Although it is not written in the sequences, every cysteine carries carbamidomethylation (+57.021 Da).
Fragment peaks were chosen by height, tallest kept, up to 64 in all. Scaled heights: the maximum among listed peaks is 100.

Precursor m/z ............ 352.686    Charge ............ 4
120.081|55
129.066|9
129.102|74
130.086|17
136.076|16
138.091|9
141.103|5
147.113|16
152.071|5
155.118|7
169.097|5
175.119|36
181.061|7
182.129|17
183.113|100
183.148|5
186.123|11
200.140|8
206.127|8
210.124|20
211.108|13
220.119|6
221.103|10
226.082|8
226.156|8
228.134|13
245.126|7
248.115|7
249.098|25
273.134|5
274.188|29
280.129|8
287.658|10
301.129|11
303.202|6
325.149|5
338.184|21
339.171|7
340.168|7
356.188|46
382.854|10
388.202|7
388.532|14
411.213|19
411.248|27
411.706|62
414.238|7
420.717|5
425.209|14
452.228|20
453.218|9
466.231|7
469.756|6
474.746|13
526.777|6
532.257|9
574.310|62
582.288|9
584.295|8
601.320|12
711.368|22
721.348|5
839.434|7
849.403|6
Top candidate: QVQNVQHYHVR
Assignment confidence: near certain, 99%
PTMs: none
Theoretical neutral mass: 1406.7167 Da
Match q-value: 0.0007
Peak assignments: 175.119 is y1, 274.188 is y2, 411.248 is y3, 206.127 is y3²⁺, 574.310 is y4, 287.658 is y4²⁺, 711.368 is y5, 839.434 is y6, 469.756 is y7²⁺, 526.777 is y8²⁺, 228.134 is b2, 356.188 is b3, 411.706 is y6-NH3²⁺, 582.288 is y9-NH3²⁺, 210.124 is b2-H2O, 211.108 is b2-NH3, 338.184 is b3-H2O, 339.171 is b3-NH3, 452.228 is b4-H2O, 453.218 is b4-NH3, 200.140 is a2, 273.134 is int HY-CO, 301.129 is int HY, 136.076 is Y immonium

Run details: Digested with trypsin. How were the spectra acquired? On Q Exactive HF, using HCD.